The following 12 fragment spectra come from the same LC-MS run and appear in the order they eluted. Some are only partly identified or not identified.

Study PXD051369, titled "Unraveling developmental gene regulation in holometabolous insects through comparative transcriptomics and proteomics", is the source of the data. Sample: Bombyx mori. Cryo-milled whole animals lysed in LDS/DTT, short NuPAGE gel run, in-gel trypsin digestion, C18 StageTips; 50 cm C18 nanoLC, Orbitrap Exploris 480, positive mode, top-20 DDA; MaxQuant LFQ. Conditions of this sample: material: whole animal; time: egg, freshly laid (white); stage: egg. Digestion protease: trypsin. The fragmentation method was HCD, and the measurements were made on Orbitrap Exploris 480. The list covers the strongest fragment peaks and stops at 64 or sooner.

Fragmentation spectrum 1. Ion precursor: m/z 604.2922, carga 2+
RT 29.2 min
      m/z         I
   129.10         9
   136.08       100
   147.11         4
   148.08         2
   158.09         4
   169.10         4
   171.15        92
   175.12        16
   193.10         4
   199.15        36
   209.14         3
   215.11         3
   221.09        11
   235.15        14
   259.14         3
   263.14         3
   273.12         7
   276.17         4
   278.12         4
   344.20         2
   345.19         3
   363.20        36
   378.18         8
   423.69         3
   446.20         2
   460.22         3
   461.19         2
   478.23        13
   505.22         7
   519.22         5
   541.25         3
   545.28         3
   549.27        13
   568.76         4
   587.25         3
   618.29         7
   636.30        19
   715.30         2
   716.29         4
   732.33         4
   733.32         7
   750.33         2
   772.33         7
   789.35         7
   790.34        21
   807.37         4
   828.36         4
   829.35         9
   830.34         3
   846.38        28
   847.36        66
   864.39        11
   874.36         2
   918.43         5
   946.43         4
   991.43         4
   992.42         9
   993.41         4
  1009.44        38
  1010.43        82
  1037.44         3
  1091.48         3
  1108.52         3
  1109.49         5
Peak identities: no assignments
Call: no peptide assigned

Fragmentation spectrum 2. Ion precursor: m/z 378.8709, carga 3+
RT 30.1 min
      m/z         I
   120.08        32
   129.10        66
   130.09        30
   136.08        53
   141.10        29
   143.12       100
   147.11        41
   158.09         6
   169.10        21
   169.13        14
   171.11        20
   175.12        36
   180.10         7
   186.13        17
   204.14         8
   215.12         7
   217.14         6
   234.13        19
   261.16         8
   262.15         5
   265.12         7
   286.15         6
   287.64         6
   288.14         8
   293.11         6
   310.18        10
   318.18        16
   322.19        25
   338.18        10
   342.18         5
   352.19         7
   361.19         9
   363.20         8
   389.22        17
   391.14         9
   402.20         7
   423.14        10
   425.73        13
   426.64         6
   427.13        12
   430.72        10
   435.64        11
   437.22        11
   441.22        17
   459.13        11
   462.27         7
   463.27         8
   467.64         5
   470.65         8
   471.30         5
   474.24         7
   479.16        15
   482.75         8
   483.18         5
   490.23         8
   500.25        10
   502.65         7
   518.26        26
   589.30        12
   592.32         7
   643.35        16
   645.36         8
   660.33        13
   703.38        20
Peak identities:
147.11	y1 +K
204.14	y2 +G
261.16	y3 +G
318.18	y4 +G
389.22	y5 +A
518.26	y6 +E
703.38	y7 +K(+57.02)
352.19	y7 2+
425.73	y8 2+ +F
482.75	y9 2+ +N
171.11	b2 +AV
129.10	y1-H2O
130.09	y1-NH3
186.13	y2-H2O
500.25	y6-H2O
474.24	y9-NH3 2+
143.12	a2
120.08	immonium F
Call: AVNFK(+57.02)EAGGGK (confidence 75%); another sequence or form (confidence 25%)

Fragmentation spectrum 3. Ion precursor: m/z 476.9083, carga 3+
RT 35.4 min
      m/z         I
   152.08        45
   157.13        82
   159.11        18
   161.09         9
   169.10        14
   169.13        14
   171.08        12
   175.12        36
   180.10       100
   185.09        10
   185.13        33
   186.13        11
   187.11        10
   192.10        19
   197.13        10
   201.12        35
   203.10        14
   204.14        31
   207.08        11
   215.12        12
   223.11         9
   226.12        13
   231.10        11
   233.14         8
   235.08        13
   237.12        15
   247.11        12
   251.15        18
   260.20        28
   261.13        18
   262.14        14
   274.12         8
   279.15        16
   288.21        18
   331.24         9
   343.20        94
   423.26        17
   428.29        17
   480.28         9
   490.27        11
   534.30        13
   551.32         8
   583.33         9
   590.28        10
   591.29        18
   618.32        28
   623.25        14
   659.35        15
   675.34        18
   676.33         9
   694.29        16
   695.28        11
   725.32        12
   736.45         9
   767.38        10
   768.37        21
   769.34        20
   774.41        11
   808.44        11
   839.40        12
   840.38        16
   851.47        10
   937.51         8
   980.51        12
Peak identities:
260.20	y2 +LK
423.26	y3 +Y
551.32	y4 +Q
736.45	y5 +K(+57.02)
851.47	y6 +D
980.51	y7 +E
261.13	b2 +IM(+15.99)
534.30	y4-NH3
197.13	b2-CH4SO
Call: IM(+15.99)STEDK(+57.02)QYLK (confidence 40%); another sequence or form (confidence 60%)

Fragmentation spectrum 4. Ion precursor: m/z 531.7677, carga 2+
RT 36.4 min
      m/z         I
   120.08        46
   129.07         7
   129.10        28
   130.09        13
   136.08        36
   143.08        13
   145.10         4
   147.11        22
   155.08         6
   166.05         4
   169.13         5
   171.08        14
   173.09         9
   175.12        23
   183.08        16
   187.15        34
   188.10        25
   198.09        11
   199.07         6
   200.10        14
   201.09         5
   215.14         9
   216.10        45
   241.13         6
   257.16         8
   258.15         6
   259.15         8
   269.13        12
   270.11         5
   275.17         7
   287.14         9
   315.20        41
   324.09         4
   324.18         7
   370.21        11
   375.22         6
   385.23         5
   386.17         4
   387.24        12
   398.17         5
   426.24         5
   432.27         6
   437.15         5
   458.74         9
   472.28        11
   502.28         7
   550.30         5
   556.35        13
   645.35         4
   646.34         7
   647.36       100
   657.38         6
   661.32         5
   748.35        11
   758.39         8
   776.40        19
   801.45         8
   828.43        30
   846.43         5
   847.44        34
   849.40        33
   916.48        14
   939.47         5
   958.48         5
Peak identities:
175.12	y1 +R
387.24	y3 +P(+15.99)V
550.30	y4 +Y
647.36	y5 +P
324.18	y5 2+
776.40	y6 +E
847.44	y7 +A
216.10	b2 +NT
287.14	b3 +A
257.16	y2-NH3
370.21	y3-NH3
758.39	y6-H2O
198.09	b2-H2O
199.07	b2-NH3
269.13	b3-H2O
270.11	b3-NH3
398.17	b4-H2O
188.10	a2
145.10	TA-CO internal
155.08	TA-H2O internal
173.09	TA internal
183.08	AE-H2O internal
201.09	AE internal
136.08	immonium Y
Call: NTAEPYP(+15.99)VR (confidence 75%); another sequence or form (confidence 25%)

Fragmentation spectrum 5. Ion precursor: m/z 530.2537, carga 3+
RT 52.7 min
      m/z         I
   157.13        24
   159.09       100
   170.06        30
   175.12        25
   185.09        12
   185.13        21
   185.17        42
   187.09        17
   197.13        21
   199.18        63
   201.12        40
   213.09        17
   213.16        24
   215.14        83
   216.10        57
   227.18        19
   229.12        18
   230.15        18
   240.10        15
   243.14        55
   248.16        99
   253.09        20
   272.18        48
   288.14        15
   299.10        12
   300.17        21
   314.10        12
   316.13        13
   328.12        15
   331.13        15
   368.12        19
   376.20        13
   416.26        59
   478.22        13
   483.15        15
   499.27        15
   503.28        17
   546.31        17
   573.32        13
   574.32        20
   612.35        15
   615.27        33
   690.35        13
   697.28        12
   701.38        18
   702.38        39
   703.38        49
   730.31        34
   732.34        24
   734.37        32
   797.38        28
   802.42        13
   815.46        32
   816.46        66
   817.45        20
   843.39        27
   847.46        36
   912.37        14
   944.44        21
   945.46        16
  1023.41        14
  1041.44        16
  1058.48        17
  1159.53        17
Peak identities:
248.16	y2 +TK
478.22	y4 +DD
730.31	y6 +DH
843.39	y7 +L
944.44	y8 +T
1058.48	y9 +N
1159.53	y10 +T
300.17	b2 +IW
230.15	y2-H2O
272.18	a2
368.12	DHD internal
483.15	DHDD internal
159.09	immonium W
Call: IWETNTLDHDDTK as its M+1 isotope (confidence 99%)
Modified residues: none; Species: Bombyx mori

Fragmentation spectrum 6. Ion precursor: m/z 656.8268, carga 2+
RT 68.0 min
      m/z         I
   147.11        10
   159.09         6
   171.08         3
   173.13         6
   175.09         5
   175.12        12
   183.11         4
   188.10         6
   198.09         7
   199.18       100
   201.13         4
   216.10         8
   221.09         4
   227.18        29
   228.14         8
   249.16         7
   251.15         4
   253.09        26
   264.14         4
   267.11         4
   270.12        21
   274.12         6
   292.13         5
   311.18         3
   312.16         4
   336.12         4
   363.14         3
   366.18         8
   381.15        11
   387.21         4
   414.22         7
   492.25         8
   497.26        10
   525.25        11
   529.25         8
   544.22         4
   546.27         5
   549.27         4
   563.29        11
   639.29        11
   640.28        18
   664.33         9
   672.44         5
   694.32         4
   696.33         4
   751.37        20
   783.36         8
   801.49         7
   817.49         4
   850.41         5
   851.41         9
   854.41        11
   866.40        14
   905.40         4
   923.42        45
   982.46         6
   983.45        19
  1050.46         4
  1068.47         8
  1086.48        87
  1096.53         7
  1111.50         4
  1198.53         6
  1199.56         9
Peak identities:
147.11	y1 +K
492.25	y4 +D(-18.01)TF
563.29	y5 +A
664.33	y6 +T
751.37	y7 +S
866.40	y8 +D
923.42	y9 +G
1086.48	y10 +Y
1199.56	y11 +I
227.18	b2 +II
905.40	y9-H2O
1068.47	y10-H2O
199.18	a2
221.09	YG internal
336.12	YGD internal
Call: IIYGDSTAD(-18.01)TFK (confidence 50%); IIYGDSTADT(-18.01)FK (confidence 35%)
The peaks do not settle the modification site.

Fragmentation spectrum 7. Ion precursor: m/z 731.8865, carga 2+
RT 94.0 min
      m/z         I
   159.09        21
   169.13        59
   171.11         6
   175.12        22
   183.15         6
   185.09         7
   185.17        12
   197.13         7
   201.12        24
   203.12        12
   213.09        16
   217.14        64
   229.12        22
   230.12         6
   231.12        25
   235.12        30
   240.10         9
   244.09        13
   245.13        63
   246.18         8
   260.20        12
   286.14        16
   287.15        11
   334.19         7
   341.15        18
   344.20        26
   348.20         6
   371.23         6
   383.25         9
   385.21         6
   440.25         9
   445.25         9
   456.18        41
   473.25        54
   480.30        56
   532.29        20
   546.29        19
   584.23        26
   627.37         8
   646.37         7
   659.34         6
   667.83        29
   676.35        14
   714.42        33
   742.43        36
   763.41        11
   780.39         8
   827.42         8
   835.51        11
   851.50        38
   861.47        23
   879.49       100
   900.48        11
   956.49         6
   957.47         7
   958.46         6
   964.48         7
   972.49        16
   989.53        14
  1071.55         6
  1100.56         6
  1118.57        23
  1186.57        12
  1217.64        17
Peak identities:
246.18	y2 +VK
383.25	y3 +H
480.30	y4 +P
627.37	y5 +F
861.47	y7 +FS
989.53	y8 +Q
1118.57	y9 +E
1217.64	y10 +V
245.13	b2 +LM
344.20	b3 +V
473.25	b4 +E
972.49	y8-NH3
1100.56	y9-H2O
964.48	b8-H2O
217.14	a2
445.25	a4
334.19	PHV internal
Call: LMVEQFSFPHVK as its M+1 isotope (confidence 99%)
Modified residues: none

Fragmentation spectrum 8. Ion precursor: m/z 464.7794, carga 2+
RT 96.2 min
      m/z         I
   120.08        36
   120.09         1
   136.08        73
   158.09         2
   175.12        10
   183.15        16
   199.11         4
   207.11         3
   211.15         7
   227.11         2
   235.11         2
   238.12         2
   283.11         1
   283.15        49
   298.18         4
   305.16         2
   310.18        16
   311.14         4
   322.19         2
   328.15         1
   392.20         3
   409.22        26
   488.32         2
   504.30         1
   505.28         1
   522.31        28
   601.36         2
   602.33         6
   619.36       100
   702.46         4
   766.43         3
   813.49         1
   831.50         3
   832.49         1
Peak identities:
175.12	y1 +R
488.32	y4 +SIL
702.46	y6 +TI
831.50	y7 +E
227.11	b2 +PE
328.15	b3 +T
158.09	y1-NH3
813.49	y7-H2O
199.11	a2
Call: PETISILR (confidence 80%); another sequence or form (confidence 20%)

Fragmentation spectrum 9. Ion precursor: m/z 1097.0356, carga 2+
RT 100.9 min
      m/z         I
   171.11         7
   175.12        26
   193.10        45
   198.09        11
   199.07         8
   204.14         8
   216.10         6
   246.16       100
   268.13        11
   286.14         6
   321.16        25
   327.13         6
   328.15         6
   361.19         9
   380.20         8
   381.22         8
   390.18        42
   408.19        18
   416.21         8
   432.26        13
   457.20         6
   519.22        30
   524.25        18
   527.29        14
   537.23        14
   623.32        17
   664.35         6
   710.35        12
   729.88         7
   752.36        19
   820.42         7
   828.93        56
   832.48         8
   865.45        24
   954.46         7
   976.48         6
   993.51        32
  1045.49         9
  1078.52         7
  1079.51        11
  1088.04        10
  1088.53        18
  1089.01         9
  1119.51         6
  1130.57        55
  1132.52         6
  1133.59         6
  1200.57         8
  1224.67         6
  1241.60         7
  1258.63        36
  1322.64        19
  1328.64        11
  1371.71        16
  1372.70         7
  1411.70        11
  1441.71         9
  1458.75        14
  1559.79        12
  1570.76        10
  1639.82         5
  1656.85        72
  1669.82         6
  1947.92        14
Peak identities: no assignments
Call: no reliable match

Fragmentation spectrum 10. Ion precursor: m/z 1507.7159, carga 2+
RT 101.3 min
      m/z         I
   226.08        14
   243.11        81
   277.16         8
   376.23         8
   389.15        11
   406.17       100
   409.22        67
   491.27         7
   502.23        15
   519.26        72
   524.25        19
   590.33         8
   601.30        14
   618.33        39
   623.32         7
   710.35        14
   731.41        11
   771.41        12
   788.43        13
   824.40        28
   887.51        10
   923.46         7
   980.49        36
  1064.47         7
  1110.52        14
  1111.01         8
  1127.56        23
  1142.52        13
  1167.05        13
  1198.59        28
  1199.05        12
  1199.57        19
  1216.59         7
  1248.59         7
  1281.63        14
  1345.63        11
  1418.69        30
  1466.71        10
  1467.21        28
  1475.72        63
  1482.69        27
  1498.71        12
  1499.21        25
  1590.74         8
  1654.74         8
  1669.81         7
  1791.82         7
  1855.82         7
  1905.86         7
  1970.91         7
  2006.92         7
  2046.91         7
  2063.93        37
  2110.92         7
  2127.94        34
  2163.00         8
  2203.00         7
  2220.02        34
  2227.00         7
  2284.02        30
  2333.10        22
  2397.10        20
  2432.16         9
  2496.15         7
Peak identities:
409.22	y3 +SFR
524.25	y4 +D
623.32	y5 +V
710.35	y6 +S
824.40	y7 +N
923.46	y8 +V
980.49	y9 +G
1127.56	y10 +F
1198.59	y11 +A
1345.63	y12 +M(+15.99)
1482.69	y13 +H
1654.74	y15 +GD
1855.82	y17 +SN
2127.94	y20 +GTN
1064.47	y20 2+
2227.00	y21 +V
2284.02	y22 +G
1142.52	y22 2+
2397.10	y23 +L
1199.05	y23 2+
2496.15	y24 +V
1248.59	y24 2+
243.11	b2 +NQ
406.17	b3 +Y
519.26	b4 +L
618.33	b5 +V
731.41	b6 +L
788.43	b7 +G
887.51	b8 +V
1669.81	b16
1110.52	y10-NH3
1281.63	y12-CH4SO
1418.69	y13-CH4SO
1590.74	y15-CH4SO
1791.82	y17-CH4SO
1905.86	y18-CH4SO
2006.92	y19-CH4SO
2063.93	y20-CH4SO
2110.92	y20-NH3
2163.00	y21-CH4SO
2220.02	y22-CH4SO
2333.10	y23-CH4SO
1167.05	y23-CH4SO 2+
2432.16	y24-CH4SO
1216.59	y24-CH4SO 2+
226.08	b2-NH3
389.15	b3-NH3
502.23	b4-NH3
601.30	b5-NH3
771.41	b7-NH3
491.27	a4
590.33	a5
1475.72	parent-CH4SO 2+
1498.71	parent-H2O 2+
1499.21	parent-NH3 2+
277.16	YL internal
376.23	YLV internal
Call: NQYLVLGVGTNSNGDHM(+15.99)AFGVNSVDSFR (confidence 75%); another sequence or form (confidence 25%)

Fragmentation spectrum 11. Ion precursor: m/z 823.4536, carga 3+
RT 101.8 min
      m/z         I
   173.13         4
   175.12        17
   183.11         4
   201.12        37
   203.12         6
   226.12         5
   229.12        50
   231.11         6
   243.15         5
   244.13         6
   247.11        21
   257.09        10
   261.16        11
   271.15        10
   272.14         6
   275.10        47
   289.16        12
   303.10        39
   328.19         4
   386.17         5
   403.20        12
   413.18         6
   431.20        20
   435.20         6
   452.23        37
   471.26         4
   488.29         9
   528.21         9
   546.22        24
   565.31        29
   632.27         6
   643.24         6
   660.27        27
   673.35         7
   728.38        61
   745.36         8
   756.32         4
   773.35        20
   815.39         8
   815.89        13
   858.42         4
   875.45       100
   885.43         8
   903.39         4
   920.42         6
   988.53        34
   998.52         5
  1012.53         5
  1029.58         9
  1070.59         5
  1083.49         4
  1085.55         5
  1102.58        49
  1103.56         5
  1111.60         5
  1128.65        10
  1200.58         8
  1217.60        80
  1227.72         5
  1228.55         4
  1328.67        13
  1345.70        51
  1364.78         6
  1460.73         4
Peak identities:
261.16	y2 +NK
488.29	y4 +NI
1029.58	y10
1128.65	y11 +V
1227.72	y12 +V
1364.78	y13 +H
1070.59	y20 2+
229.12	b2 +VE
328.19	b3 +V
244.13	y2-NH3
471.26	y4-NH3
875.45	b17-H2O 2+
201.12	a2
Call: VEVTNNYGIIHVVGANSLVNINK as its M+1 isotope (confidence 90%)
Modified residues: none; Species: Bombyx mori

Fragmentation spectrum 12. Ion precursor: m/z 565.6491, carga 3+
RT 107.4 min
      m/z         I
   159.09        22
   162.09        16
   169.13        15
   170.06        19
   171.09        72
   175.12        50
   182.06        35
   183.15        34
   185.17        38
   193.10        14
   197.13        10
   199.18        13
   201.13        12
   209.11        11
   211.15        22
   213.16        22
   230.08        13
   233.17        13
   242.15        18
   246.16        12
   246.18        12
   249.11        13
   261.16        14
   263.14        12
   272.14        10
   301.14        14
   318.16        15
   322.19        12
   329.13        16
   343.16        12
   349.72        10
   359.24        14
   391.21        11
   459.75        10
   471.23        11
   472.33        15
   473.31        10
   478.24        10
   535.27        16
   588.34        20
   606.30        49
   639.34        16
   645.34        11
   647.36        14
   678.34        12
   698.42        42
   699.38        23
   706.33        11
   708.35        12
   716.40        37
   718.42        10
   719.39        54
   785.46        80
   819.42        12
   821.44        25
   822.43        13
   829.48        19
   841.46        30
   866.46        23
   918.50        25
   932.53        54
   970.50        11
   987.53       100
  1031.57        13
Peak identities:
246.18	y2 +VK
473.31	y4 +NL
588.34	y5 +D
716.40	y6 +Q
829.48	y7 +L
478.24	b4
535.27	b5 +G
606.30	b6 +A
719.39	b7 +L
866.46	b8 +F
699.38	y6-NH3
242.15	a2
322.19	IAH internal
343.16	DNL internal
471.23	LQDN internal
Call: (+42.01)-NIAHGALFLQDNLVK (confidence 85%); another sequence or form (confidence 15%)
Modified residues: acetylation on the N-terminus